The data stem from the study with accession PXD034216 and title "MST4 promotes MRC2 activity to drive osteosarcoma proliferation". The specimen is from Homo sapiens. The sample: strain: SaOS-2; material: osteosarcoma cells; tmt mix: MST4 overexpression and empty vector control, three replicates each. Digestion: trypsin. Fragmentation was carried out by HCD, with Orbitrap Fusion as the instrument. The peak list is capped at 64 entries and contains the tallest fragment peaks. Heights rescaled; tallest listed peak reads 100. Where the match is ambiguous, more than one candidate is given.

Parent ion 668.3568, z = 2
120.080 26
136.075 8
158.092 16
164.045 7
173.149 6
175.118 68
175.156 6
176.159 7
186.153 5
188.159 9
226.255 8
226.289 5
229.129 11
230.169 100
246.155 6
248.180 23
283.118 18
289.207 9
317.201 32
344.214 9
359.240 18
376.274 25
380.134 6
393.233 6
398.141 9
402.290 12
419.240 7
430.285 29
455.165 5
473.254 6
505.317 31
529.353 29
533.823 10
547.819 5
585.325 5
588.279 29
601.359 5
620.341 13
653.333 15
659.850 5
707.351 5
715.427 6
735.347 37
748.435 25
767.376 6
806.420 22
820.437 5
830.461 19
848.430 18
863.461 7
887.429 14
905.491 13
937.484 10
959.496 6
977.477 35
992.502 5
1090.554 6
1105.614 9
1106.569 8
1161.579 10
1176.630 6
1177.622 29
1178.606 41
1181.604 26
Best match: (tmt)-NEDFIEIAR
ID confidence: confident, 99%
Modifications: a TMT 6/10/11-plex tag on the N-terminus | Formula: C56[13C]4H95N14[15N]O19 | Calculated mass: 1334.7033 Da | Matched intensity: 44% | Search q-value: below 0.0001 | From protein: Synaptojanin-1 (SYNJ1, O43426) | Location: 701-709 | Residues the ladder does not order: none
Fragment ions:
  175.12 y(1)
  246.16 y(2)
  359.24 y(3)
  601.36 y(5)
  748.44 y(6)
  863.46 y(7)
  992.50 y(8)
  344.21 b(1)
  473.25 b(2)
  588.28 b(3)
  735.35 b(4)
  848.43 b(5)
  977.48 b(6)
  1090.55 b(7)
  1161.58 b(8)
  158.09 y(1)-17
  229.13 y(2)-17
  707.35 a(4)
  820.44 a(5)
  659.85 parent-17^2
  120.08 F immonium
  230.17 tag ion